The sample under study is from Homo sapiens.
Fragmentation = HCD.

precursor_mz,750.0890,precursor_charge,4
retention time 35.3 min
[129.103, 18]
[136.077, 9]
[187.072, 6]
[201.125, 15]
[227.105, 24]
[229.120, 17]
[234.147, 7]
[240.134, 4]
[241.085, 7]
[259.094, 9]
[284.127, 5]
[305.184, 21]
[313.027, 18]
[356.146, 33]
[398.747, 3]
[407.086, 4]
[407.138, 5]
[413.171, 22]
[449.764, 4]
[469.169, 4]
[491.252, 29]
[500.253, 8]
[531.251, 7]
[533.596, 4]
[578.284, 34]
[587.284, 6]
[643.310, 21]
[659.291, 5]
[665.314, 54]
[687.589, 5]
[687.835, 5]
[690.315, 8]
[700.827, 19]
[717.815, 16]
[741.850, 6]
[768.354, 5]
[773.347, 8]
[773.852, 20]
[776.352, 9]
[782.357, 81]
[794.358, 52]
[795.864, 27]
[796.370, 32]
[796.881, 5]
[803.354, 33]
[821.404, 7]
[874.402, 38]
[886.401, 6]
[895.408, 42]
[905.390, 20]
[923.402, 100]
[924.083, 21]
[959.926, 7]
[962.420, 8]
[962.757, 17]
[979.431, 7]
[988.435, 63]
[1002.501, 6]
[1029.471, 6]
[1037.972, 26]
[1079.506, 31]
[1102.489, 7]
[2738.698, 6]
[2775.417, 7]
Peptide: RLDDSSEAKGPEDYPEEGVEESSGEASK
Confidence in the match: 99%
PTMs: none | Molecular formula: C122H189N33O55 | Monoisotopic mass: 2996.3007 Da | Precursor error: +8.7 ppm | Backbone bonds with an ion: 18 of 27 | Source protein: DNA excision repair protein ERCC-6-like (ERCC6L, Q2NKX8) | Protein's organism: Homo sapiens
What each peak is:
m/z 234.147: y_2
m/z 305.184: y_3
m/z 491.252: y_5
m/z 578.284: y_6
m/z 665.314: y_7
m/z 794.358: y_8
m/z 923.402: y_9
m/z 1079.506: y_11
m/z 717.815: y_14^2
m/z 500.253: b_4
m/z 587.284: b_5
m/z 803.354: b_7
m/z 874.402: b_8
m/z 1002.501: b_9
m/z 643.310: b_12^2
m/z 700.827: b_13^2
m/z 782.357: b_14^2
m/z 895.408: b_16^2
m/z 959.926: b_17^2
m/z 988.435: b_18^2
m/z 659.291: b_18^3
m/z 1037.972: b_19^2
m/z 1102.489: b_20^2
m/z 129.103: y_1-18
m/z 776.352: y_8-18
m/z 905.390: y_9-18
m/z 531.251: y_11-18^2
m/z 773.347: b_14-18^2
m/z 773.852: b_14-17^2
m/z 886.401: b_16-18^2
m/z 979.431: b_18-18^2
m/z 1029.471: b_19-17^2
m/z 187.072: internal EG
m/z 201.125: internal LD-28
m/z 227.105: internal PE
m/z 229.120: internal LD
m/z 241.085: internal EE-18
m/z 259.094: internal EE
m/z 284.127: internal GPE
m/z 356.146: internal PEE
m/z 413.171: internal PEEG
m/z 136.077: imm. Y